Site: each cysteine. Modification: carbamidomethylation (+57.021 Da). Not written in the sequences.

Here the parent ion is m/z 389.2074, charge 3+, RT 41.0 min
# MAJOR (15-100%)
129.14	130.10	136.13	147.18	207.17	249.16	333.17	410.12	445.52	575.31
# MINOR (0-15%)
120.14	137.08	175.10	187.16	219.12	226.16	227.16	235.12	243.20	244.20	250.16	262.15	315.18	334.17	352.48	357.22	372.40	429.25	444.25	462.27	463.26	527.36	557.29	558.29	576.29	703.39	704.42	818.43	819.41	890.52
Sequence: IYADKLEADK - firm, 99%
Chemical formula: C52H84N12O18
Monoisotopic mass: 1164.6027 Da
Mass error: -2.0 ppm
Intensity explained: 66%
Bond coverage: 8 of 9
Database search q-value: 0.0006
Stretches of unproven order: I1-Y2
What each peak is: 129.14 y1-H2O | 136.13 imm(Y) | 147.18 y1 | 235.12 y6^3 | 244.20 y2-H2O | 249.16 a2 | 262.15 y2 | 315.18 y3-H2O | 333.17 y3 | 352.48 y6^2 or b6^2 | 410.12 y7^2 | 445.52 y8^2 | 462.27 y4 | 463.26 b4 | 557.29 y5-H2O | 575.31 y5 | 703.39 y6 | 704.42 b6 | 818.43 y7

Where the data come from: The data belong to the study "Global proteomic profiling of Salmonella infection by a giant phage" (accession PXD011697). Experimental condition: organism: Salmonella enterica serovar Typhimurium; material: cells; medium: M9CA medium with glucose. The proteins were cleaved with trypsin. Measured on Orbitrap Fusion Lumos. Low-resolution MS/MS; allow 0.5 m/z on fragment masses.